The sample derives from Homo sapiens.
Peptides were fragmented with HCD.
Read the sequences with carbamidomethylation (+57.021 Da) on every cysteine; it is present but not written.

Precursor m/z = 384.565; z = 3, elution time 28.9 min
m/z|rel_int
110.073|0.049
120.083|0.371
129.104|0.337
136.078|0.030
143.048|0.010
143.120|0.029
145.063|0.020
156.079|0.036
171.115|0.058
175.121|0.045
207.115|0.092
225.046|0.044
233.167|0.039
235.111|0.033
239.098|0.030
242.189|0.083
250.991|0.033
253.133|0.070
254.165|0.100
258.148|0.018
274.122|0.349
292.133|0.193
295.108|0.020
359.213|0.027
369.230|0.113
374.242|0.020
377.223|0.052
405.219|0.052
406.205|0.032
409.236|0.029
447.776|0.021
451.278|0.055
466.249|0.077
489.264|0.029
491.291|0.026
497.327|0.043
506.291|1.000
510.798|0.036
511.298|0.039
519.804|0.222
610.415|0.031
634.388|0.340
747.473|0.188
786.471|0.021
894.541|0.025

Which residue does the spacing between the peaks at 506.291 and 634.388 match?
With a residue mass of 128.095, lysine (K) matches the gap of 128.097.

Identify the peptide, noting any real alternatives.
#1 IGSFLKPRPH, near certain

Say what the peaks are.
y_1: 156.079
y_2: 253.133
y_3: 409.236
y_4: 506.291
y_5: 634.388
y_6: 747.473
y_6^2: 374.242
y_7: 894.541
y_7^2: 447.776
y_8^2: 491.291
y_9^2: 519.804
b_2: 171.115
b_3: 258.148
b_4: 405.219
y_4-17: 489.264
y_9-18^2: 510.798
a_2: 143.120
a_4: 377.223
int. GS: 145.063
int. SF-28: 207.115
int. SF: 235.111
int. LK: 242.189
int. PR: 254.165
int. GSF-18: 274.122
int. GSF: 292.133
H immonium: 110.073
F immonium: 120.083
y_9-18^2 M+1: 511.298